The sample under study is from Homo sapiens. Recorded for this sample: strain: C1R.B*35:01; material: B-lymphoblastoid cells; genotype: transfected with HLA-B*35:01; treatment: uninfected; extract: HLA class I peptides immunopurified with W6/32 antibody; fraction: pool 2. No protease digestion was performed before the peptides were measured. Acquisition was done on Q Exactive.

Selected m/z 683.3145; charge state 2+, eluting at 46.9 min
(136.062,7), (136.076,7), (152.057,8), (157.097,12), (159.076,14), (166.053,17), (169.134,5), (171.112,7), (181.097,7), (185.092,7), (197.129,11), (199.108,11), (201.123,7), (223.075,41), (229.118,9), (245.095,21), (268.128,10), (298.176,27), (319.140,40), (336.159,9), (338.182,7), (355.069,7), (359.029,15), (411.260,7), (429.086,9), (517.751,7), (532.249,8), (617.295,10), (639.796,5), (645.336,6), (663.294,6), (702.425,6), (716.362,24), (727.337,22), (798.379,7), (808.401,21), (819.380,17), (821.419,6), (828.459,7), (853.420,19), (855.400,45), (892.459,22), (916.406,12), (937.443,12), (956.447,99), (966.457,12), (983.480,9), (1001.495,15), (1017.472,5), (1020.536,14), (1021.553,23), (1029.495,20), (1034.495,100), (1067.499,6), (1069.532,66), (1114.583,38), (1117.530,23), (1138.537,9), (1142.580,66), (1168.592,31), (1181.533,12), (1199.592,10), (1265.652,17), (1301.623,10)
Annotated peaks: y(2) = 319.140; y(4) = 532.249; y(5) = 645.336; y(6) = 808.401; y(7) = 937.443; y(8) = 1034.495; y(8)++ = 517.751; y(9) = 1181.533; y(10)++ = 639.796; b(2) = 185.092; y(8)-NH3 = 1017.472; y(9)-CH4SO = 1117.530; b(3)-CH4SO = 268.128; b(9)-CH4SO = 983.480; a(2) = 157.097; int. PEYLN = 617.295; int. PEYLNV = 716.362; imm Y = 136.076
Leading candidate: SPM(+15.99)PEYLNVHY
P(correct): 99%
Formula: C62H88N14O19S; Precursor mass error: +5.4 ppm; Explained intensity: 27%; Bond coverage: 8 of 10; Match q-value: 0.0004; Measured neutral mass: 1364.614 Da; Order taken from the database: N8-V9, H10-Y11